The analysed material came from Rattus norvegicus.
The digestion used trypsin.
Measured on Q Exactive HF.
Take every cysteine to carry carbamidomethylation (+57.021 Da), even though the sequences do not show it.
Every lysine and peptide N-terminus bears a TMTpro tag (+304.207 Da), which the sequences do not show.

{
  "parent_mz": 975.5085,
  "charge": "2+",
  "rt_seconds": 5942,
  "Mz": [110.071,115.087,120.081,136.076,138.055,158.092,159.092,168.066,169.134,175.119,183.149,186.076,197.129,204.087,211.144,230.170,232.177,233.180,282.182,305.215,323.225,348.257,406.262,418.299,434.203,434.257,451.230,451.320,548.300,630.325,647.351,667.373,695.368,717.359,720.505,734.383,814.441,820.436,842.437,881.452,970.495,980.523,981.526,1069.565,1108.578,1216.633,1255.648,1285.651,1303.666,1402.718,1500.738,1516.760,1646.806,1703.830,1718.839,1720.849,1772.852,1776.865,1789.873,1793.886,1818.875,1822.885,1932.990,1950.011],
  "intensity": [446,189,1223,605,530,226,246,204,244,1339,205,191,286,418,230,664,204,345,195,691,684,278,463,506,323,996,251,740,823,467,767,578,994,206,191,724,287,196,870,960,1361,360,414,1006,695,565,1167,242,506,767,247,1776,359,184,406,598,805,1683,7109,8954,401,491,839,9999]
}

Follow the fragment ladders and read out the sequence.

The precursor at m/z 975.5085 with charge 2+ has a neutral mass of 1949.002 Da.

y-ion ladder, read starting at the C-terminus, from H2O plus a proton (19.018):
y1 175.119: +156.101 = R
y3 451.230: +276.111 = a gap that may be E + F (this step gives no order)
y5 647.351: +196.121 = a gap that may be P + V (this step gives no order)
y6 734.383: +87.032 = S
y7 881.452: +147.069 = F
y8 980.523: +99.071 = V
y9 1108.578: +128.055 = Q
y10 1255.648: +147.070 = F
y11 1402.718: +147.070 = F
y12 1516.760: +114.042 = N
Last y ion to whole peptide (MH+): 433.25 = E with the terminal +304.21

b ions in order from the N-terminus, measured from a proton (1.007):
b1 434.257: +433.250 = E with the terminal +304.21
b2 548.300: +114.043 = N
b3 695.368: +147.068 = F
b4 842.437: +147.069 = F
b5 970.495: +128.058 = Q
b6 1069.565: +99.070 = V
b7 1216.633: +147.068 = F
b8 1303.666: +87.033 = S

Combined: ENFFQVFS(196.121 Da)(276.111 Da)R. These steps give only the mass of each gap.

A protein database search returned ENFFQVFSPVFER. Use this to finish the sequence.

PV weighs 196.121, for the gap of 196.121.
FE weighs 276.111, for the gap of 276.111.
Its calculated mass is 1949.001 Da, and the precursor gives 1949.002.

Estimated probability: 0.99
Interpreted peaks:
imm(F) 120.08
y1-NH3 158.09
y1 175.12
intact tag 305.22
a1 406.26
y3-NH3 434.20
b1 434.26
y3 451.23
b2 548.30
y5-NH3 630.33
y5 647.35
a3 667.37
b3 695.37
y6-NH3 717.36
y6 734.38
a4 814.44
b4 842.44
y7 881.45
b5 970.50
y8 980.52
y8 13C 981.53
b6 1069.57
y9 1108.58
b7 1216.63
y10 1255.65
b8-H2O 1285.65
b8 1303.67
y11 1402.72
y12 1516.76
parent 1950.01